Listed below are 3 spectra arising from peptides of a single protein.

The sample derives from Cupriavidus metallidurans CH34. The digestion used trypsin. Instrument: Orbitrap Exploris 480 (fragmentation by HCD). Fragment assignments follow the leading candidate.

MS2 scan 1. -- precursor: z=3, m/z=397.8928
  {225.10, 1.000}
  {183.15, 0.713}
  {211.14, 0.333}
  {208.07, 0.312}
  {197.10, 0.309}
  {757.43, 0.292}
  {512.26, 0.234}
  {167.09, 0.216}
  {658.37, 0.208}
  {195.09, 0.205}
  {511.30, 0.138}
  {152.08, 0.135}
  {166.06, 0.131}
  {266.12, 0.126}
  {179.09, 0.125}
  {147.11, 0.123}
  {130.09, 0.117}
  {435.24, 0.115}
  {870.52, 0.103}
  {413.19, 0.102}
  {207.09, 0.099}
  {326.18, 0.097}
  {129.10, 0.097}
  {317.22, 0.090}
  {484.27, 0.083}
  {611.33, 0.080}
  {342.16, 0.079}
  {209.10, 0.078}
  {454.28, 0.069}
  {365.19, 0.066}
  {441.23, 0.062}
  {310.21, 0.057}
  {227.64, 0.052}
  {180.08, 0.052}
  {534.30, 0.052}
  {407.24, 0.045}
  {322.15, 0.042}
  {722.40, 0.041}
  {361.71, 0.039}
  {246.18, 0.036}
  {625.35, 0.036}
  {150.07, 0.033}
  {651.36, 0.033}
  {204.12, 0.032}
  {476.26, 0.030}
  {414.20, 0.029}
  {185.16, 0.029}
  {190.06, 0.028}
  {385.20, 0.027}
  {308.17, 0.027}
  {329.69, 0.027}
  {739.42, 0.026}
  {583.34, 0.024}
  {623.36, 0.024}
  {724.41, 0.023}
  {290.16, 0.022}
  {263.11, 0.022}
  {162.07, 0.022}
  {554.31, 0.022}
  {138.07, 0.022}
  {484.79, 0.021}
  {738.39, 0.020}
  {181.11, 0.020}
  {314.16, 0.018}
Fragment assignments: 147.11 y1 +K | 246.18 y2 +V | 317.22 y3 +A | 454.28 y4 +H | 227.64 y4++ | 511.30 y5 +G | 658.37 y6 +F | 329.69 y6++ | 757.43 y7 +V | 870.52 y8 +I | 225.10 b2 +SH | 322.15 b3 +P | 435.24 b4 +I | 534.30 b5 +V | 738.39 b7 +FG | 129.10 y1-H2O | 130.09 y1-NH3 | 207.09 b2-H2O | 197.10 a2 | 407.24 a4 | 167.09 internal-GH-CO | 181.11 internal-HA-CO | 183.15 internal-PI-CO | 195.09 internal-GH | 209.10 internal-HA | 211.14 internal-PI | 266.12 internal-GHA | 308.17 internal-HAV | 310.21 internal-PIV | 342.16 internal-FGH | 365.19 internal-GHAV | 441.23 internal-VFGH | 651.36 internal-PIVFGH
Sequences that fit: {"SHPIVFGHAVK": 0.99}

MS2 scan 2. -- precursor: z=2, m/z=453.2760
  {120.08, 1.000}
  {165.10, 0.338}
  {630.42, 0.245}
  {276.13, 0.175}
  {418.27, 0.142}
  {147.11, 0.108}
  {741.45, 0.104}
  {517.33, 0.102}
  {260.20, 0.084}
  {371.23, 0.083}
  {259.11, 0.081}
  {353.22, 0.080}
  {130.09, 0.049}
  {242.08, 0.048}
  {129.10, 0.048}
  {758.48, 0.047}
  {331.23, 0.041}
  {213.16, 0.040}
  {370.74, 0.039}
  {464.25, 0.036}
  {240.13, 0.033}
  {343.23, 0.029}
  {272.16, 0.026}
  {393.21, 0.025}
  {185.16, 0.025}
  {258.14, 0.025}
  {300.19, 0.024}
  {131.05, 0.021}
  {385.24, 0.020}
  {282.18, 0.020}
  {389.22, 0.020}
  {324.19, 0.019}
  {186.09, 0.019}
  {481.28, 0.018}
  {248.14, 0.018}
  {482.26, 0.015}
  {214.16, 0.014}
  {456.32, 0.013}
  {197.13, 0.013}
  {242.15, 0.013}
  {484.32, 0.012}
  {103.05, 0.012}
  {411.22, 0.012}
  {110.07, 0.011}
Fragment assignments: 147.11 y1 +K | 260.20 y2 +I | 331.23 y3 +A | 418.27 y4 +S | 517.33 y5 +V | 630.42 y6 +L | 758.48 y7 +Q | 276.13 b2 +FQ | 389.22 b3 +L | 129.10 y1-H2O | 130.09 y1-NH3 | 741.45 y7-NH3 | 370.74 y7-H2O++ | 371.23 y7-NH3++ | 259.11 b2-NH3 | 248.14 a2 | 185.16 internal-LV-CO | 213.16 internal-LV | 214.16 internal-QL-CO | 240.13 internal-VSA-H2O | 242.15 internal-QL | 258.14 internal-VSA | 272.16 internal-SAI | 282.18 internal-LVS-H2O | 300.19 internal-LVS | 120.08 F immonium
Sequences that fit: {"FQLVSAIK": 0.99}

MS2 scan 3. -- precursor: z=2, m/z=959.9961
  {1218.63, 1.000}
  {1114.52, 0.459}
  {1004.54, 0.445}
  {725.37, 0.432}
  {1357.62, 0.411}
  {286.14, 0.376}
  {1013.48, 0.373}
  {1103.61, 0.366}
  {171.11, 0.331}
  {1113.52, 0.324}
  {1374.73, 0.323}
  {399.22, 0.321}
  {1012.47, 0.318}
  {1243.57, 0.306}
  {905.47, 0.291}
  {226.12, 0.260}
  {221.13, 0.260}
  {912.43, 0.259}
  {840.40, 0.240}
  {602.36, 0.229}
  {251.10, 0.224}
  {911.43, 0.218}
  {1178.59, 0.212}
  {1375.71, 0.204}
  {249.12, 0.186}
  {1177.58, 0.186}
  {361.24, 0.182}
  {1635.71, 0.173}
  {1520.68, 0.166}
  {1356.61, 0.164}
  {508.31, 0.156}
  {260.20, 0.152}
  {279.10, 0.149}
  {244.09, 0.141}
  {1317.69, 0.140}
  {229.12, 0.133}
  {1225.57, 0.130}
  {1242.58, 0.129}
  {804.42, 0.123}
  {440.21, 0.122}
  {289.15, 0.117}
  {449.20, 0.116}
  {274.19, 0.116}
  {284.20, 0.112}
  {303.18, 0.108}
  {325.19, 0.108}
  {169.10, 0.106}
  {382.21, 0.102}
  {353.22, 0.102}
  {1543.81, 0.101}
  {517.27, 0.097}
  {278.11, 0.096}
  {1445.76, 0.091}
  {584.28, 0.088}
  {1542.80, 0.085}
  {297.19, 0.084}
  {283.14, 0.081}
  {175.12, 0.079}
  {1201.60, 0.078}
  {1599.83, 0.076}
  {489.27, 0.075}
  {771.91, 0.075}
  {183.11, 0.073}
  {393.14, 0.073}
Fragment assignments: 175.12 y1 +R | 303.18 y3 +AG | 489.27 y5 +SV | 602.36 y6 +I | 804.42 y8 +SD | 905.47 y9 +T | 1004.54 y10 +V | 1103.61 y11 +V | 1218.63 y12 +N(deam) | 1317.69 y13 +V | 1374.73 y14 +G | 1445.76 y15 +A | 1542.80 y16 +P | 771.91 y16++ | 1599.83 y17 +G | 249.12 b2 +TF | 1201.60 y12-NH3 | 584.28 b7-H2O | 221.13 a2 | 226.12 internal-AGP | 283.14 internal-GPAG | 325.19 internal-PAGV | 440.21 internal-PAGVN(deam) | 1543.81 y16 isotope
Sequences that fit: {"TFAGPAGVN(deam)VVTSDISVAGR": 0.99}

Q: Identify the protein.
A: Isocitrate dehydrogenase [NADP] (icdA, Q1LGX5).

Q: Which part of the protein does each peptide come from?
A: TFAGPAGVNVVTSDISVAGR (30-49), FQLVSAIK (93-100), SHPIVFGHAVK (264-274).

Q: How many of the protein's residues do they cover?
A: A total of 39 of 747 residues (5%).